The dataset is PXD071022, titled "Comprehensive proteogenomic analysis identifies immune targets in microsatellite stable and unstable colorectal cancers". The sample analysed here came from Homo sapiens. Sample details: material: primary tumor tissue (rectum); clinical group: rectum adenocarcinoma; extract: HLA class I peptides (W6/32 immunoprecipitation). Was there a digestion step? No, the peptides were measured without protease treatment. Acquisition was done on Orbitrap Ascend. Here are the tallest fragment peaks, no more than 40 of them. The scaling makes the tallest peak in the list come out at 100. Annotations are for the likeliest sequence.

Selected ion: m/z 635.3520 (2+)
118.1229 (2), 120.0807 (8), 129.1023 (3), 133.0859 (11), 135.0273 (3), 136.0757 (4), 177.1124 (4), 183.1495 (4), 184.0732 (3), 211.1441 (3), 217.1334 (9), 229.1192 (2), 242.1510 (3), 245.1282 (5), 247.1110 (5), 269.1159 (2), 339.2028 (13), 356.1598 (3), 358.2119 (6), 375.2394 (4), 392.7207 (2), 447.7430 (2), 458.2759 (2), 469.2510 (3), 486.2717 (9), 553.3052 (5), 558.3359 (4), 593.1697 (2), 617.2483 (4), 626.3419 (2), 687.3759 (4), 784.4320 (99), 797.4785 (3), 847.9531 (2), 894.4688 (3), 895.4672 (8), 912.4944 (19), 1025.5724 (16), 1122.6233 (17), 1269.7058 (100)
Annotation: 558.34 -> y5, 687.38 -> y6 +E, 784.43 -> y7 +P, 392.72 -> y7^2+, 912.49 -> y8 +Q, 1025.57 -> y9 +L, 1122.62 -> y10 +P, 245.13 -> b2 +FP, 358.21 -> b3 +L, 486.27 -> b4 +Q, 895.47 -> y8-17, 447.74 -> y8-18^2+, 553.31 -> y10-17^2+, 217.13 -> a2, 458.28 -> a4, 626.34 -> p-18^2+, 183.15 -> int PL-28, 211.14 -> int PL, 242.15 -> int LQ, 339.20 -> int PLQ, 120.08 -> imm F
ID: FPLQPEAQRAL [99%]
Chemical formula: C58H92N16O16 | Monoisotopic mass: 1268.6877 Da | Intensity explained: 60% | Protein: Twinfilin-2 (TWF2, Q6IBS0) | Protein positions: 180-190 | Species: Homo sapiens | Neutral mass: 1268.689 Da